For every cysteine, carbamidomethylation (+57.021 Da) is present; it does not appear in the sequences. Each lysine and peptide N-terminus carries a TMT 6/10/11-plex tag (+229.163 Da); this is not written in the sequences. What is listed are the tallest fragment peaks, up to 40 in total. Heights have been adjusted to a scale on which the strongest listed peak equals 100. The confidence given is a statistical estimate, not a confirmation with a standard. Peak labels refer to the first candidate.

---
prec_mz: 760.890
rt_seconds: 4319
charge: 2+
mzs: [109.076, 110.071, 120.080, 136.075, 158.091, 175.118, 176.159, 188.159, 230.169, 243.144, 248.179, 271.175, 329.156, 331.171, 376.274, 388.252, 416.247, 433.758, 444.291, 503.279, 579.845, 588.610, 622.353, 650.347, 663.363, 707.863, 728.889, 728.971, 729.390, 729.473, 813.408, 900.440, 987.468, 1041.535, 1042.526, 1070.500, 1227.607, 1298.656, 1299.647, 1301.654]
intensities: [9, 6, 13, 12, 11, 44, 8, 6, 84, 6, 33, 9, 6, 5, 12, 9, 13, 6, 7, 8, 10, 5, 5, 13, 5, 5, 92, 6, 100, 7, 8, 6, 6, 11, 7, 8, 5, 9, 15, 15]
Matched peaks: 120.080 (F immonium) | 136.075 (Y immonium) | 158.091 (y1-NH3) | 175.118 (y1) | 230.169 (intact tag) | 271.175 (y2-NH3) | 388.252 (a1) | 416.247 (b1) | 503.279 (b2) | 622.353 (a3) | 650.347 (b3) | 728.889 (precursor-CH4SO^2+) | 729.390 (precursor-CH4SO^2+ iso1) | 813.408 (b4) | 900.440 (b5) | 987.468 (b6) | 1041.535 (y9-CH4SO)
Possible peptides: {"WSFYSSM[Oxidation]VIR": "99%"}
Mods: oxidation on M7
Theoretical neutral mass: 1519.7696 Da
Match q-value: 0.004
Neutral mass: 1519.765 Da

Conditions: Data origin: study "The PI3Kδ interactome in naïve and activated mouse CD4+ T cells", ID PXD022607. The sample was taken from Mus musculus. Sample details: material: CD4+ T cell blasts; extract: streptavidin affinity purification; mixed: p110δ-AviTag vs control pull-down, unstimulated vs TCR-stimulated. Proteins were subjected to digestion with trypsin. For these measurements the instrument was Q Exactive Plus and fragmentation was done by HCD.